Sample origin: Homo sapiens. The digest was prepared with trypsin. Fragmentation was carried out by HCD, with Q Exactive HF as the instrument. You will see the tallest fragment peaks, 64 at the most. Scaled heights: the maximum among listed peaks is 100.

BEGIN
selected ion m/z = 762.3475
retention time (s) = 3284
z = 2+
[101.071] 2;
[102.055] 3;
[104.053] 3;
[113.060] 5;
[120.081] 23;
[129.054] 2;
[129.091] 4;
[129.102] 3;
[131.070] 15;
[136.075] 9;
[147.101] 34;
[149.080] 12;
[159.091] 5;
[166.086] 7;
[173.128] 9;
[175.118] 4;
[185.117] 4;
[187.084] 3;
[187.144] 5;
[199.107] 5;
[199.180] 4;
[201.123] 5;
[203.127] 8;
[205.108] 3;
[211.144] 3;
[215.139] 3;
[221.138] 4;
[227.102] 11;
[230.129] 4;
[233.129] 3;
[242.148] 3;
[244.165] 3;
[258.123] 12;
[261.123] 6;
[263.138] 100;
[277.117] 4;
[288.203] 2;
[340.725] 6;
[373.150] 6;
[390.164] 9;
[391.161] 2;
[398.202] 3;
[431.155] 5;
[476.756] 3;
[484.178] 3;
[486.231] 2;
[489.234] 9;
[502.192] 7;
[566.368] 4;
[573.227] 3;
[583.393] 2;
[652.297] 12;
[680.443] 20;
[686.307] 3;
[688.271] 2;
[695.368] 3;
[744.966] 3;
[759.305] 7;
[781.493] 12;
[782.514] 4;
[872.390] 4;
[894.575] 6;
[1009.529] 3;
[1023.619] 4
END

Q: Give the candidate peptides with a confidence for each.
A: AWEDWAIYPEPF, 98%

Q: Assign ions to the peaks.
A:
| m/z | ion |
|---|---|
| 102.055 | imm E |
| 120.081 | imm F |
| 136.075 | imm Y |
| 159.091 | imm W |
| 166.086 | y1 |
| 199.107 | PE-CO internal |
| 227.102 | PE internal |
| 230.129 | a2 |
| 233.129 | YP-CO internal |
| 258.123 | b2 |
| 261.123 | YP internal |
| 263.138 | y2 |
| 373.150 | DWA internal |
| 390.164 | YPE internal |
| 431.155 | WED internal |
| 484.178 | b4-H2O |
| 486.231 | DWAI internal |
| 489.234 | y4 |
| 502.192 | b4 |
| 652.297 | y5 |
| 688.271 | b5 |
| 759.305 | b6 |
| 872.390 | b7 |